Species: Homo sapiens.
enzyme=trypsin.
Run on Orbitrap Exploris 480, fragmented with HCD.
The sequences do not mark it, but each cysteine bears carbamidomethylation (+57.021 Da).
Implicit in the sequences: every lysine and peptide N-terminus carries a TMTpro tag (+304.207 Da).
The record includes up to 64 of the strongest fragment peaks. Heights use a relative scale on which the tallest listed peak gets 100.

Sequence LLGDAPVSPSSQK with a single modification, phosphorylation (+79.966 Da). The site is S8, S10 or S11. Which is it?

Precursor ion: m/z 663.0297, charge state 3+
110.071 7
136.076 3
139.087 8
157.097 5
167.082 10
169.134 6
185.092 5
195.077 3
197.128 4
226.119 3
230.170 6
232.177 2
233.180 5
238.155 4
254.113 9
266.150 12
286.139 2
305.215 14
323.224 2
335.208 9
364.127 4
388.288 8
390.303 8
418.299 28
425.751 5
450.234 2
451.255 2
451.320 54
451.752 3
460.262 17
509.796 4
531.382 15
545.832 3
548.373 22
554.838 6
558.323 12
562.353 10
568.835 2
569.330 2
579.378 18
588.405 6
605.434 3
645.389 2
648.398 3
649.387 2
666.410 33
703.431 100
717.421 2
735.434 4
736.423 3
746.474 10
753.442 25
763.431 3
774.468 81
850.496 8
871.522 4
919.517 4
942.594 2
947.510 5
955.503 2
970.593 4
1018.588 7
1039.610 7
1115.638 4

Checked against y5 2+ at 425.751, y4 at 753.442 and y5 at 850.496: S8 fits, no fit for S10. Judged by y3 at 666.410, y4 at 753.442 and y5 at 850.496, the fit is to S8 and not to S11. The modified residue is S8: LLGDAPVS[Phospho]PSSQK.

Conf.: 99%
Fragment assignments: y1 (451.320), y2 (579.378), y3 (666.410), y4 (753.442), y5 (850.496), y5 2+ (425.751), b1 (418.299), b2 (531.382), b3 (588.405), b4 (703.431), b5 (774.468), b6 (871.522), b7 (970.593), y2-NH3 (562.353), y3-H2O (648.398), y3-NH3 (649.387), y4-H2O (735.434), y4-NH3 (736.423), y6-H3PO4 (919.517), y6-H3PO4 2+ (460.262), y7-H3PO4 (1018.588), y7-H3PO4 2+ (509.796), y8-H3PO4 (1115.638), y8-H3PO4 2+ (558.323), b8-H3PO4 (1039.610), a1 (390.303), a5 (746.474), a7 (942.594), int. PS-CO (157.097), int. PS-H2O (167.082), int. PV-CO (169.134), int. PS (185.092), int. PV (197.128), int. LGD (286.139), int. PVS[Phospho] (364.127), intact tag (305.215)